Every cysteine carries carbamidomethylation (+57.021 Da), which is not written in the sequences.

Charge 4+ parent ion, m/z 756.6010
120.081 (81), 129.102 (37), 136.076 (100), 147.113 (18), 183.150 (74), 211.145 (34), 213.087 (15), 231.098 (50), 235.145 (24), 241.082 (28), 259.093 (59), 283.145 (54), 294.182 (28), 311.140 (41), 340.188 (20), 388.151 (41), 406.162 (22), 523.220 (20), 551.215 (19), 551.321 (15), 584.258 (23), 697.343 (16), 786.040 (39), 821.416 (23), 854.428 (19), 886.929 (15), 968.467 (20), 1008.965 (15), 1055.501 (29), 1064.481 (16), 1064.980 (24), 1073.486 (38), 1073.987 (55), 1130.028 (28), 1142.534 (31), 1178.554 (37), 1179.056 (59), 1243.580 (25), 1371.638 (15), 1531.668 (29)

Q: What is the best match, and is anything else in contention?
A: {"EEFYVPLEEDLKCQTSSNSSEKEFK": "confident"}

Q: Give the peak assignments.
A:
- 120.08: immonium F
- 129.10: y1-H2O
- 136.08: immonium Y
- 147.11: y1
- 183.15: int(PL-CO)
- 211.15: int(PL)
- 231.10: a2
- 241.08: b2-H2O
- 259.09: b2
- 283.15: int(FY-CO)
- 294.18: y2
- 311.14: int(FY)
- 340.19: int(PLE)
- 388.15: b3-H2O
- 406.16: b3
- 551.22: b4-H2O
- 551.32: y4
- 584.26: int(PLEED)
- 697.34: int(PLEEDL)
- 786.04: y20+++
- 854.43: y7
- 886.93: y15++
- 968.47: y8
- 1008.97: y17++
- 1055.50: y9
- 1064.48: y18-H2O++
- 1064.98: y18-NH3++
- 1073.49: y18++
- 1073.99: y18++ isotope
- 1130.03: y19++
- 1142.53: y10
- 1178.55: y20++
- 1179.06: y20++ isotope
- 1243.58: y11
- 1371.64: y12
- 1531.67: y13

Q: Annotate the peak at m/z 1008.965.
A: m/z 1008.965 is assigned as y17++, that is, the last 17 residues (EDLKCQTSSNSSEKEFK), charge 2+.

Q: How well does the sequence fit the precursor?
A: Theory gives m/z 756.6011; the error is then -0.2 ppm.